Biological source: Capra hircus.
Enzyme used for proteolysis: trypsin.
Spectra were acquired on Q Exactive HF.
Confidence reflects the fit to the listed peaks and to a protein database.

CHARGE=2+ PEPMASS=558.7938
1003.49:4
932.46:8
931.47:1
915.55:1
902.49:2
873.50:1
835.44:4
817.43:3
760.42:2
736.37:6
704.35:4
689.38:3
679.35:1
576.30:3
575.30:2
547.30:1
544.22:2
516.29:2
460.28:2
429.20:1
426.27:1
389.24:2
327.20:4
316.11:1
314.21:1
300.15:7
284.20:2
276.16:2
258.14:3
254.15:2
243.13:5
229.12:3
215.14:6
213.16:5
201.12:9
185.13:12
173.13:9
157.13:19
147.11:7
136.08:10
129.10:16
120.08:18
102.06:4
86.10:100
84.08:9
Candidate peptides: {"LADLEDALQ[Deamidated]K": "confident"}
Mods: deamidation on Q9; Error: +1.8 ppm; Share of listed intensity explained: 74%; Bonds covered: 9 of 9
What each peak is: immonium K-NH3 84.08, immonium L/I 86.10, immonium E 102.06, y1-H2O 129.10, y1 147.11, a2 157.13, b2 185.13, internal DL-CO 201.12, internal LE-CO 215.14, internal DL 229.12, internal LE 243.13, y2-H2O 258.14, y2 276.16, b3 300.15, internal EDA 316.11, y3 389.24, internal ADLE 429.20, y4 460.28, y5 575.30, y6 704.35, y7 817.43, y8 932.46, y9 1003.49